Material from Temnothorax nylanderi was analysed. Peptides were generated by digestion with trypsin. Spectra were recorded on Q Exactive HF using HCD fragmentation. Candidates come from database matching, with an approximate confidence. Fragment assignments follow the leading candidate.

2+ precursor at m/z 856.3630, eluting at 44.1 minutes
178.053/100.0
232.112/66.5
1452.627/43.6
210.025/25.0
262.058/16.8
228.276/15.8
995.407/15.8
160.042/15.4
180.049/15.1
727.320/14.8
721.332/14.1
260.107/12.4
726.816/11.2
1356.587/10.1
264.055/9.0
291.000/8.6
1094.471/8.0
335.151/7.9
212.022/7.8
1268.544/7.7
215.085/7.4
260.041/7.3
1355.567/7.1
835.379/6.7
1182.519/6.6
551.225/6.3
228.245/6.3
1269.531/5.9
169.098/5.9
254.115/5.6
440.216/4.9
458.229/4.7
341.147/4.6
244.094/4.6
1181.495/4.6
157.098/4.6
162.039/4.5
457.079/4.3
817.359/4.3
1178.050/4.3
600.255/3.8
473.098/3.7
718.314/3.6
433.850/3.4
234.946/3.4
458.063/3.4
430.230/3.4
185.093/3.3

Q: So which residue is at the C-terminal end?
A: Arginine [R].

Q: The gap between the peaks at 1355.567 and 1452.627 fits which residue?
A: Subtraction gives 97.060, which matches the residue mass of proline (P) (97.053).

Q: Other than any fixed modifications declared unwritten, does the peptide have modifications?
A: Yes, it is modified: carbamidomethylation on C1, carbamidomethylation on C8 and carbamidomethylation on C14.

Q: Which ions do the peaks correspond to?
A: 335.151 is y2; 551.225 is y4; 721.332 is y6; 835.379 is y7; 995.407 is y8; 1094.471 is y9; 1268.544 is y11; 1355.567 is y12; 1452.627 is y13; 726.816 is y13++; 260.107 is b2; 817.359 is y7-H2O; 232.112 is a2; 458.229 is int(PSSSV); 727.320 is y13++ 13C

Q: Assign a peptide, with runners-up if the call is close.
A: C[+57.0215]VPSSSVC[+57.0215]NGISEC[+57.0215]R (almost certain)

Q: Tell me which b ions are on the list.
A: b2.

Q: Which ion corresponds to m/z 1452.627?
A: m/z 1452.627 is assigned as y13, that is, the last 13 residues (PSSSVCNGISECR), charge 1+.

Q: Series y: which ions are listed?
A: y2, y4, y6, y7, y8, y9, y11, y12 and y13.